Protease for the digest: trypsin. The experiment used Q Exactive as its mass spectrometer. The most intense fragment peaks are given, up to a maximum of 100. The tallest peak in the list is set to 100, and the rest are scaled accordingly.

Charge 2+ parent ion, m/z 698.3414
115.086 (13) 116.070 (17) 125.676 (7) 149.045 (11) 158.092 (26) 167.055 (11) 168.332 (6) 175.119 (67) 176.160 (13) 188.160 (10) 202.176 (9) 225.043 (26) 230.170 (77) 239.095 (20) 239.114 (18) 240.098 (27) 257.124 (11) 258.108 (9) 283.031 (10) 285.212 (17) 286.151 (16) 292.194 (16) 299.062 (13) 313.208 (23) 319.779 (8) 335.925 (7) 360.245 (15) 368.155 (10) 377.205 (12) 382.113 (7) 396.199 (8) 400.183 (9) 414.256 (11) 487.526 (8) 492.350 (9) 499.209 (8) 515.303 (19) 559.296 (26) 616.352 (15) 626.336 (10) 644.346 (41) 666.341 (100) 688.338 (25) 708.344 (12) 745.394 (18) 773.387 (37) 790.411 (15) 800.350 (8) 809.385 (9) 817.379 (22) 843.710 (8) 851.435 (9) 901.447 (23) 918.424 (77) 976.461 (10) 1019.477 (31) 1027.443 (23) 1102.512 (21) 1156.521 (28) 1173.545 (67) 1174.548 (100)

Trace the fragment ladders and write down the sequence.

In neutral form, the 2+ precursor at m/z 698.3414 has a mass of 1394.668 Da.

y ions, from the C-terminus, starting at water plus a proton (19.018):
y1 175.119: +156.101 = R
y 559.296: +384.177 = a gap, left open
y 688.338: +129.042 = E
y 817.379: +129.041 = E
y 918.424: +101.045 = T
y 1019.477: +101.053 = T
From: last y ion; to: whole peptide (MH+); difference: 376.20 = M(+15.99) with the terminal +229.16

The b ladder begins at 1.007 (a proton) and is read from the N-terminus:
b1 377.205: +376.198 = M(+15.99) with the terminal +229.16
b 708.344: +331.139 = a gap, left open

Together the steps give (tmt)-M(ox)TTEE[384.177]R, with each open stretch written as its mass.

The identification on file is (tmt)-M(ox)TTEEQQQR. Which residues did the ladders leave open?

384.177: QQQ, 384.176 by calculation
Total: 1394.666 Da calculated, 1394.668 Da from the precursor.

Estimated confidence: confident
Fragment assignments: 175.119 [y1], 559.296 [y4], 688.338 [y5], 817.379 [y6], 918.424 [y7], 1019.477 [y8], 377.205 [b1], 708.344 [b4], 158.092 [y1-NH3], 286.151 [y2-NH3], 800.350 [y6-NH3], 414.256 [b2-CH4SO], 515.303 [b3-CH4SO], 644.346 [b4-CH4SO], 773.387 [b5-CH4SO], 901.447 [b6-CH4SO], 666.341 [precursor-CH4SO(2+)], 230.170 [intact tag]